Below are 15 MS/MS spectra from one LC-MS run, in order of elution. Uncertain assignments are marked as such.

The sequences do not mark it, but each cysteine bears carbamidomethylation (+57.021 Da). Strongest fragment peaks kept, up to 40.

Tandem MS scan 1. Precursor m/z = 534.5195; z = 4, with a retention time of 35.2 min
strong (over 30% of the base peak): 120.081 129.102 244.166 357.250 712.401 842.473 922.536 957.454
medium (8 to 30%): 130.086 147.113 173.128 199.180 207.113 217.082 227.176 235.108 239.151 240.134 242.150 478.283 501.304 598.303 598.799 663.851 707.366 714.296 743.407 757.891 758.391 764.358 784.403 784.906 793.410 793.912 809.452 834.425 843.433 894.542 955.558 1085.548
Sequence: FSSQ[+0.9840]VATSIQKPDEDEKPK, probability 65%; or FSSQVATSIQKPDEDEKPK as its M+1 isotope, probability 20%
Either deamidation, or the instrument picked a heavier isotope.
Protein match: NAD(P)-binding domain-containing protein (KIW84_075688, A0A9D4ZZT6)
Position in protein: 420-438
Peak labels (best match):
mz,ion
120.081,immonium F
129.102,y1-H2O
130.086,y1-NH3
147.113,y1
207.113,a2
217.082,internal SQ[+0.9840]
235.108,b2
242.150,y4-H2O++
244.166,y2
501.304,y4
598.303,y10-H2O++
598.799,y10-NH3++
663.851,y11++
707.366,y12++
714.296,internal PDEDEK
757.891,y13++
758.391,y13++ isotope
784.403,y14-H2O++
784.906,y14-H2O++ isotope
793.410,y14++
793.912,y14++ isotope
834.425,y15-NH3++
957.454,y8
1085.548,y9

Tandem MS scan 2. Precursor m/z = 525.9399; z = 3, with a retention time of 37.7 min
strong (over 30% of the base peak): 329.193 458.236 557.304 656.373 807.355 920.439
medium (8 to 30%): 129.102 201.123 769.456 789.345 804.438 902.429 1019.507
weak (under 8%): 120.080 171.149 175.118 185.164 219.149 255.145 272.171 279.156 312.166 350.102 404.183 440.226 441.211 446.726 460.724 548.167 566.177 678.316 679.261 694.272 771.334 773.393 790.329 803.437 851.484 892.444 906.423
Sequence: LKM[+31.9898]EGSEIVVEGPR, probability 85%
Modifications: dioxidation on M3
Precursor mass error: +0.3 ppm
Bond coverage: 8 of 13
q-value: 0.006
Protein match: PGR5-like protein 1A (KIW84_042086, A0A9D4XBN5)
Position in protein: 202-215
Order not shown by the fragments: L1-S6
Peak labels:
mz,ion
175.118,y1
255.145,y2-NH3
272.171,y2
279.156,y5++
312.166,y3-NH3
329.193,y3
350.102,internal M[+31.9898]EG
404.183,b7++
440.226,y4-H2O
441.211,y4-NH3
458.236,y4
460.724,b8++
557.304,y5
656.373,y6
678.316,b6
769.456,y7
789.345,b7-H2O
790.329,b7-NH3
807.355,b7
892.444,a8
902.429,b8-H2O
920.439,b8
1019.507,b9

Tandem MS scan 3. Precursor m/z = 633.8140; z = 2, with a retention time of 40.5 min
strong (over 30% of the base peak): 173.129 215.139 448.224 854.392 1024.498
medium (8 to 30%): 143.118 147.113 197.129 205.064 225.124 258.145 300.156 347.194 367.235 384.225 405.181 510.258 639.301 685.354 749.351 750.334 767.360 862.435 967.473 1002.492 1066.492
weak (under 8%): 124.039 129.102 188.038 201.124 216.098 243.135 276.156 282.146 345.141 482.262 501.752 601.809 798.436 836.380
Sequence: EIGLSQEYAQ[+0.9840]K, probability 99%
Modifications: deamidation on Q10
Precursor mass error: -0.4 ppm
Bond coverage: 9 of 10
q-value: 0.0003
Order not shown by the fragments: E1-I2
Peak labels:
mz,ion
129.102,y1-H2O
147.113,y1
173.129,internal LS-CO
201.124,internal LS
215.139,a2
216.098,internal SQ
225.124,b2-H2O
243.135,b2
258.145,y2-H2O
276.156,y2
282.146,b3-H2O
300.156,b3
345.141,internal SQE
347.194,y3
482.262,b5-H2O
510.258,y4
639.301,y5
749.351,y6-H2O
750.334,y6-NH3
767.360,y6
836.380,y7-H2O
854.392,y7
967.473,y8
1024.498,y9

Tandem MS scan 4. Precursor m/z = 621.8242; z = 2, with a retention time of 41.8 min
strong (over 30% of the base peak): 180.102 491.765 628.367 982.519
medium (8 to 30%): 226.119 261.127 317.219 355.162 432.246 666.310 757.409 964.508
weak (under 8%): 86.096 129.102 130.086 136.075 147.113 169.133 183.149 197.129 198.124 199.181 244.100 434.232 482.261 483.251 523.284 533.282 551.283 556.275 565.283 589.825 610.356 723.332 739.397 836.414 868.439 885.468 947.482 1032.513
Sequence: IM[+15.9949]PQEPVN[+0.9840]GLK, probability 99%
Modifications: oxidation on M2 and deamidation on N8
Precursor mass error: +1.0 ppm
Bond coverage: 8 of 10
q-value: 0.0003
Protein match: Beta-glucosidase-like sfr2 (KIW84_040807, A0A9D4X830)
Position in protein: 202-212
Order not shown by the fragments: P6-V7, G9-L10
Peak labels:
mz,ion
86.096,immonium L/I
129.102,y1-H2O
130.086,y1-NH3
147.113,y1
197.129,b2-CH4SO
198.124,internal PQ-CO
226.119,internal PQ
261.127,b2
317.219,y3
355.162,internal PQE
432.246,y4
434.232,y8-H2O++
482.261,internal PVN[+0.9840]GL
483.251,y9-NH3++
491.765,y9++
533.282,y10-CH4SO++
551.283,b5-CH4SO
556.275,y10-H2O++
565.283,y10++
589.825,precursor-CH4SO++
628.367,y6
666.310,internal PQEPVN[+0.9840]
739.397,y7-H2O
757.409,y7
868.439,y8-NH3
885.468,y8
964.508,y9-H2O
982.519,y9

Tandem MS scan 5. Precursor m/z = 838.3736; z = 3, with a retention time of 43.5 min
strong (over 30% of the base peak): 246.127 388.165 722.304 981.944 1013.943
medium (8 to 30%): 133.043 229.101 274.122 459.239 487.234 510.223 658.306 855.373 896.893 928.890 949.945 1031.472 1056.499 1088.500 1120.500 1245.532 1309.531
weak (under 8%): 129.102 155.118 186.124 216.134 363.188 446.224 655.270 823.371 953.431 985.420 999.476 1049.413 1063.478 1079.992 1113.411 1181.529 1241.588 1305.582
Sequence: CINVGLM[+15.9949]GQSKPVEM[+31.9898]DPDMSEK, probability 25%; or CINVGLM[+15.9949]GQSKPVEMDPDM[+31.9898]SEK, probability 15%
The doubt is over which residue is modified.
Peak labels (best match):
mz,ion
129.102,y1-H2O
133.043,a1
216.134,internal SK
246.127,a2
274.122,b2
363.188,y3
388.165,b3
459.239,a4
487.234,b4
655.270,y11++
855.373,y15++
896.893,y16-CH4SO++
928.890,y16++
981.944,y18-CH4SO++
1013.943,y18++
1031.472,y19-CH4SO++
1063.478,y19++
1088.500,y20-CH4SO++
1113.411,y9
1120.500,y20++
1309.531,y11

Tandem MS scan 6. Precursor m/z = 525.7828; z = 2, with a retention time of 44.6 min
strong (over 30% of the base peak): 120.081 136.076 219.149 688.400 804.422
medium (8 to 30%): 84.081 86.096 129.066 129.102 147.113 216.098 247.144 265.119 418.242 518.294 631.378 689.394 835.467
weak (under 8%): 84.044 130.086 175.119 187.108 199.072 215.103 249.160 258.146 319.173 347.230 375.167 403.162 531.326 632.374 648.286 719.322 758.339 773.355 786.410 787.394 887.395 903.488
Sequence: FVN[+0.9840]GTIVGSR, probability 99%
Modifications: deamidation on N3
Precursor mass error: +0.5 ppm
Bond coverage: 8 of 9
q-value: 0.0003
Order not shown by the fragments: G8-S9
Peak labels:
mz,ion
86.096,immonium L/I
120.081,immonium F
175.119,y1
187.108,internal VN[+0.9840]-CO
215.103,internal VN[+0.9840]
219.149,a2
247.144,b2
319.173,y3
418.242,y4
531.326,y5
632.374,y6
689.394,y7
786.410,y8-H2O
787.394,y8-NH3
804.422,y8
903.488,y9

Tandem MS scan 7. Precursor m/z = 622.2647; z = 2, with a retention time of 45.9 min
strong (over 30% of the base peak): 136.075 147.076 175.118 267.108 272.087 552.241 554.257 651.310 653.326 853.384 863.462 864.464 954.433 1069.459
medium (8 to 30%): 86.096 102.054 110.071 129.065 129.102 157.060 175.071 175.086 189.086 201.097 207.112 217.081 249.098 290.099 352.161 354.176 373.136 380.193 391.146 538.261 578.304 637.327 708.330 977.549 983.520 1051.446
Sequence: SSDTWEAEYR, probability 75%
Peak labels:
mz,ion
102.054,immonium E
136.075,immonium Y
147.076,a2
157.060,b2-H2O
175.071,b2
175.118,y1
189.086,internal DT-CO
217.081,internal DT
272.087,b3-H2O
290.099,b3
373.136,b4-H2O
391.146,b4
538.261,y4
853.384,y6
954.433,y7
1051.446,y8-H2O
1069.459,y8

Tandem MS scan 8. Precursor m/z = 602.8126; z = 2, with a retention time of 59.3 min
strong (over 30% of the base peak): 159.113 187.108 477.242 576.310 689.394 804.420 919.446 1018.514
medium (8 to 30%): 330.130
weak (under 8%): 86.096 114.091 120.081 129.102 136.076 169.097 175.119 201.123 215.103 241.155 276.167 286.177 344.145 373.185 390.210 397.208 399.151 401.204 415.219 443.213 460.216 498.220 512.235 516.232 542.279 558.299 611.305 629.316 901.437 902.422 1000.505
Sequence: SVVDN[+0.9840]LVSNTR, probability 99%
Modifications: deamidation on N5
Precursor mass error: +0.9 ppm
Bond coverage: 9 of 10
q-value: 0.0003
Protein match: Membrane-associated protein VIPP1, chloroplastic (VIPP1, Q03943)
Position in protein: 173-183
Order not shown by the fragments: S1-V2
Peak labels:
mz,ion
86.096,immonium L/I
159.113,a2
169.097,b2-H2O
175.119,y1
187.108,b2
215.103,internal VD
276.167,y2
286.177,b3
330.130,internal VDN[+0.9840]
344.145,internal DN[+0.9840]L
373.185,y3-NH3
390.210,y3
401.204,b4
415.219,internal N[+0.9840]LVS
443.213,internal VDN[+0.9840]L
460.216,y4-NH3
477.242,y4
498.220,b5-H2O
516.232,b5
558.299,y5-H2O
576.310,y5
611.305,b6-H2O
629.316,b6
689.394,y6
804.420,y7
901.437,y8-H2O
902.422,y8-NH3
919.446,y8
1000.505,y9-H2O
1018.514,y9

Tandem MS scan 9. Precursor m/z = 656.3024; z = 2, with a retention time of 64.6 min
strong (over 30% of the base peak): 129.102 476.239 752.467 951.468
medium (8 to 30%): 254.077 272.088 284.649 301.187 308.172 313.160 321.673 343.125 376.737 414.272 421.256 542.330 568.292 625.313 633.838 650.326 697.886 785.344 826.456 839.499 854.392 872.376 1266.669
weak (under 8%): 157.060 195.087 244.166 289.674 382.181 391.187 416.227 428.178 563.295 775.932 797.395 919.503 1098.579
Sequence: N[+0.9840]SSAPGFSFGSPR, probability 90%
Modifications: deamidation on N1
Precursor mass error: +0.9 ppm
Bond coverage: 5 of 12
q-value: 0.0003
Protein match: NAD(P)-binding domain-containing protein (KIW84_075688, A0A9D4ZZT6)
Position in protein: 92-104
Order not shown by the fragments: N1-A4, P5-G6, G10-R13
Peak labels:
mz,ion
272.088,b3-H2O
343.125,b4-H2O
416.227,y4
476.239,y9++
563.295,y5
650.326,y6
797.395,y7
951.468,y9

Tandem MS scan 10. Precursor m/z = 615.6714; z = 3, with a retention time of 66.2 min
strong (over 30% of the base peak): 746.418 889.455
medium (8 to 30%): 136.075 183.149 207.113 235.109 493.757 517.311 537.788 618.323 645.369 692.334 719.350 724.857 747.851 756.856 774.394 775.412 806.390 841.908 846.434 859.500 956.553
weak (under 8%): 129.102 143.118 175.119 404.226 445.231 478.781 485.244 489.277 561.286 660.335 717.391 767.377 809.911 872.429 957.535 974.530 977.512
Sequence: GLPHQ[+0.9840]IQNPITQIQTR, probability 55%; or GLPHQIQ[+0.9840]NPITQIQTR, probability 35%
The doubt is over which residue is modified.
Peak labels (best match):
mz,ion
143.118,a2
175.119,y1
404.226,y3
445.231,b8++
478.781,y8++
485.244,b9-NH3++
493.757,b9++
517.311,y4
645.369,y5
719.350,internal PHQ[+0.9840]IQN
746.418,y6
775.412,b7
859.500,y7
872.429,b8-NH3
889.455,b8
956.553,y8

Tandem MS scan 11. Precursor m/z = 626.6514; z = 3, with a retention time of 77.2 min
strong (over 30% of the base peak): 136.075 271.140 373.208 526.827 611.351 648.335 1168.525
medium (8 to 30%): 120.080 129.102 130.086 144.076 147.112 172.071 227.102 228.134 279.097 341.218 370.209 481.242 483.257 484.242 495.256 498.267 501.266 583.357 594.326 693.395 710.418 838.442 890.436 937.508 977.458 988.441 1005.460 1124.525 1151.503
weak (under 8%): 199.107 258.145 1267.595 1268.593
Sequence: NGVVQLVYN[+0.9840]NQFQPEK, probability 90%; or NGVVQLVYNN[+0.9840]QFQPEK, probability 5%
The doubt is over which residue is modified.
Modifications: deamidation on N9
Precursor mass error: +0.2 ppm
Bond coverage: 12 of 15
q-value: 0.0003
Protein match: Peroxiredoxin Q, chloroplastic (KIW84_040684, A0A9D5AKE0)
Position in protein: 196-211
Order not shown by the fragments: N1-G2, N10-Q11, P14-E15
Peak labels (best match):
mz,ion
120.080,immonium F
129.102,y1-H2O
130.086,y1-NH3
136.075,immonium Y
144.076,a2
147.112,y1
172.071,b2
199.107,internal PE-CO
227.102,internal PE
228.134,internal VQ
258.145,y2-H2O
271.140,b3
279.097,internal YN[+0.9840]
341.218,internal VQL
370.209,b4
373.208,y3
481.242,b5-NH3
483.257,y4-H2O
484.242,y4-NH3
498.267,b5
501.266,y4
583.357,a6
594.326,b6-NH3
611.351,b6
648.335,y5
693.395,b7-NH3
710.418,b7
890.436,y7
988.441,y8-NH3
1005.460,y8
1151.503,y9-NH3
1168.525,y9
1267.595,y10
1268.593,y10 isotope

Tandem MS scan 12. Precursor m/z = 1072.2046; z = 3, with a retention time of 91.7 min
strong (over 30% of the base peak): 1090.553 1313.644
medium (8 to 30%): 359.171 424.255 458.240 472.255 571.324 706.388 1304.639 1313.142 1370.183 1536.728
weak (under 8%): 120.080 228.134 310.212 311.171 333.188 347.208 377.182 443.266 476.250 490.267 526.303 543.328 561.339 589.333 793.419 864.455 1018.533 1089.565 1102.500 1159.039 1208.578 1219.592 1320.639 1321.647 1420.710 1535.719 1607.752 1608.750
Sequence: VGAFTIPLVLSN[+0.9840]QHEASETEPEASPYIGTR, probability 65%; or VGAFTIPLVLSNQ[+0.9840]HEASETEPEASPYIGTR, probability 30%
The doubt is over which residue is modified.
Protein match: Uncharacterized protein (KIW84_050406, A0A9D5AC14)
Position in protein: 275-304
Peak labels (best match):
mz,ion
120.080,immonium F
228.134,b3
310.212,internal PLV
333.188,y3
377.182,internal GAFT
458.240,b5-H2O
476.250,b5
561.339,a6
571.324,b6-H2O
589.333,b6
706.388,y6
793.419,y7
864.455,y8
1090.553,y10
1102.500,y20++
1159.039,y21++
1208.578,y22++
1219.592,y11
1304.639,y24-H2O++
1313.644,y24++
1320.639,y12
1321.647,y12 isotope
1370.183,y25++
1420.710,y26++
1536.728,y14
1607.752,y15
1608.750,y15 isotope

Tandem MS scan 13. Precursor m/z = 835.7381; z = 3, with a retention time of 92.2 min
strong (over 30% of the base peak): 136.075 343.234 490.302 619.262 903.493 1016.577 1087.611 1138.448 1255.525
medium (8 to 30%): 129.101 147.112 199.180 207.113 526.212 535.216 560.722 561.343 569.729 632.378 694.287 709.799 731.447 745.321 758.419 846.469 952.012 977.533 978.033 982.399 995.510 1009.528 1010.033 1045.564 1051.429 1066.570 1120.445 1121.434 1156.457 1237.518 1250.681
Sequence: VN[+0.9840]GM[+15.9949]FQSSNSSVYAIGDVAAFPVK, probability 90%; or VNGM[+15.9949]FQ[+0.9840]SSNSSVYAIGDVAAFPVK, probability 5%
The doubt is over which residue is modified.
Modifications: deamidation on N2 and oxidation on M4
Precursor mass error: +1.2 ppm
Bond coverage: 14 of 23
Protein match: monodehydroascorbate reductase (NADH) (KIW84_035069, A0A9D5B5F5)
Position in protein: 280-303
Order not shown by the fragments: V1-Q6, S7-N9, P22-V23
Peak labels (best match):
mz,ion
129.101,y1-H2O
136.075,immonium Y
147.112,y1
343.234,y3
490.302,y4
561.343,y5
632.378,y6
694.287,b6
731.447,y7
846.469,y8
903.493,y9
982.399,b9
1016.577,y10
1087.611,y11
1138.448,b11-H2O
1156.457,b11
1237.518,b12-H2O
1250.681,y12
1255.525,b12

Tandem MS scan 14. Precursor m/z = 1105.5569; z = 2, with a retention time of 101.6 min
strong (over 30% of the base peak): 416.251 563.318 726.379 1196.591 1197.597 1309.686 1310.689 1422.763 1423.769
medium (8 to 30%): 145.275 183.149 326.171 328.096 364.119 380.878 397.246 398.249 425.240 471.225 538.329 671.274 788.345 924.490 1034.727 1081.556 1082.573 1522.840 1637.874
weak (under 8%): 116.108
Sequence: SEM[+15.9949]PLDVLIN[+0.9840]NAAVYFPTAK, probability 80%; or SEM[+15.9949]PLDVLINN[+0.9840]AAVYFPTAK, probability 5%
The doubt is over which residue is modified.
Peak labels (best match):
mz,ion
326.171,internal PLD
364.119,b3
416.251,y4
425.240,internal PLDV
563.318,y5
671.274,b6-H2O
726.379,y6
788.345,b7
1081.556,y10
1196.591,y11
1197.597,y11 isotope
1309.686,y12
1422.763,y13
1423.769,y13 isotope

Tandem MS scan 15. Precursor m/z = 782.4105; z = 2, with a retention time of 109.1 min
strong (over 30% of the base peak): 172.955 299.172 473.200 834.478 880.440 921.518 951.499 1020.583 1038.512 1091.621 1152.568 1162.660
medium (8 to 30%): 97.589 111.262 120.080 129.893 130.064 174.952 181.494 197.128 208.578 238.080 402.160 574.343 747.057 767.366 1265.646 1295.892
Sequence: IGQLNSAIDNIYSR, probability 80%
Peak labels:
mz,ion
299.172,b3
767.366,y6
880.440,y7
951.499,y8
1038.512,y9
1152.568,y10
1265.646,y11

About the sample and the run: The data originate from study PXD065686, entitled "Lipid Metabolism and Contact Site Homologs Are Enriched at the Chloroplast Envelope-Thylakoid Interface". Organism: Lathyrus oleraceus. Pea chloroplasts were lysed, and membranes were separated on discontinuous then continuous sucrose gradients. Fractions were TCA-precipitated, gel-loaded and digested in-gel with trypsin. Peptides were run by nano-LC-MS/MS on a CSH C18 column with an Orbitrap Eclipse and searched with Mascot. Recorded for this sample: material: chloroplast membrane fraction; extract: sucrose gradient membrane fraction, in-gel tryptic digest. Proteolysis was carried out with trypsin. Instrument = Orbitrap Eclipse.